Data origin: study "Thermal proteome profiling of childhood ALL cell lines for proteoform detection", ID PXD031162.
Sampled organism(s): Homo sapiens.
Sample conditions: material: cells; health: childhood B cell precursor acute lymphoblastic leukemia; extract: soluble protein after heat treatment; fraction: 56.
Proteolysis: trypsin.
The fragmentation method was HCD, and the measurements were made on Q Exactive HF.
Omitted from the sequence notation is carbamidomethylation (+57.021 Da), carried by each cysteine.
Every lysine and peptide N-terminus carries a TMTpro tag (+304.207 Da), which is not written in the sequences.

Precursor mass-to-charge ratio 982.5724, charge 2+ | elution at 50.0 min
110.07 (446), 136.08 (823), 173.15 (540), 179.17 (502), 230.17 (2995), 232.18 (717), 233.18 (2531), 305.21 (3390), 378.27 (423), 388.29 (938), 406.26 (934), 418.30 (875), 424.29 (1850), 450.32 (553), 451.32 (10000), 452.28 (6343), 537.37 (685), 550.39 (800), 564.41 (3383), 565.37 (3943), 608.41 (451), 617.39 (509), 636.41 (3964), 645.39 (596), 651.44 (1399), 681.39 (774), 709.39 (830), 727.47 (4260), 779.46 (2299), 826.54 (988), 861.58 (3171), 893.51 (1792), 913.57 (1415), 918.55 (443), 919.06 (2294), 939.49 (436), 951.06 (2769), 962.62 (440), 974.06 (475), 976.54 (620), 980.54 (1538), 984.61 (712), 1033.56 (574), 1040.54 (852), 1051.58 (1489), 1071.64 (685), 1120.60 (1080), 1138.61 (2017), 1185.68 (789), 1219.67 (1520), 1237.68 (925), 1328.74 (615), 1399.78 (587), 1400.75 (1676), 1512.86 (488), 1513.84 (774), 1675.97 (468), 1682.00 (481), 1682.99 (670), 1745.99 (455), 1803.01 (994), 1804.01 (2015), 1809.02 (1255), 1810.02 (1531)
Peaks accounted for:
451.32,y1 +K
564.41,y2 +I
727.47,y3 +Y
826.54,y4 +V
913.57,y5 +S
984.61,y6 +A
1071.64,y7 +S
1185.68,y8 +N
1328.74,y9 +E[+14.0157]
1399.78,y10 +A
1512.86,y11 +L
452.28,b1 +F
565.37,b2 +L
636.41,b3 +A
779.46,b4 +E[+14.0157]
893.51,b5 +N
980.54,b6 +S
1051.58,b7 +A
1138.61,b8 +S
1237.68,b9 +V
1400.75,b10 +Y
1033.56,b7-H2O
1120.60,b8-H2O
1219.67,b9-H2O
424.29,a1
537.37,a2
608.41,a3
974.06,prec-NH3^2
136.08,imm Y
305.21,tag ion
Likeliest peptide: FLAE[+14.0157]NSASVYIK [0.90]
Mods: methylation on E4
Share of listed intensity explained: 63%
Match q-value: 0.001
From protein: Cullin-3 (CUL3, Q13618)
Residues: 224-235
Taxon: Homo sapiens
Precursor neutral mass: 1963.130 Da
Order taken from the database: none